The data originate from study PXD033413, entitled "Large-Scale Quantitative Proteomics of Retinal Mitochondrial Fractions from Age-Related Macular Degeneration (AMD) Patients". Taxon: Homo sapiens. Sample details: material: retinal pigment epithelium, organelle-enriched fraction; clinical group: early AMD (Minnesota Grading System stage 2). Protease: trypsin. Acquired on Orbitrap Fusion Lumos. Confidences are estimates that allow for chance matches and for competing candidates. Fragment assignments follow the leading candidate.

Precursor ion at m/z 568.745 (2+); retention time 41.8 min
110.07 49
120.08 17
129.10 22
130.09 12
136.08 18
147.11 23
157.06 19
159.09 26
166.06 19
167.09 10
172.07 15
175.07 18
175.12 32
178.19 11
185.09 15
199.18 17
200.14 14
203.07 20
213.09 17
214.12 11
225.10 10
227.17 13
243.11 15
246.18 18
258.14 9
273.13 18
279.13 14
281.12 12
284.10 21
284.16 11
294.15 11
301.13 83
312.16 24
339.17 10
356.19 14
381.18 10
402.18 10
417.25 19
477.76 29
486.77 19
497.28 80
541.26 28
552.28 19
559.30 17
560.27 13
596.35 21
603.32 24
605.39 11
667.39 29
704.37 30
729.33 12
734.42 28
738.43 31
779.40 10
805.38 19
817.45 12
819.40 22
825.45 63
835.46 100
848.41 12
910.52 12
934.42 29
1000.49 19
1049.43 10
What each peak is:
175.12	y1
417.25	y3
603.32	y4
704.37	y5
819.40	y6
934.42	y7
1049.43	y8
203.07	b2
175.07	a2
159.09	immonium W
Ranking:
- SDDDTWIER, 99%
Molecular formula: C47H69N13O20
Calculated mass: 1135.4782 Da
Explained intensity: 16%
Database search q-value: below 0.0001
Protein: Neurobeachin-like protein 1 (NBEAL1, Q6ZS30)
Location: 1459-1467
Protein's organism: Homo sapiens
Order taken from the database: I7-E8
Probably mixed in: DPVSAAVPAPGR/2 at m/z 568.81, with b2 213.09, y5 497.28, b6 541.26, y6 596.35, y7 667.39, y8 738.43, y9 825.45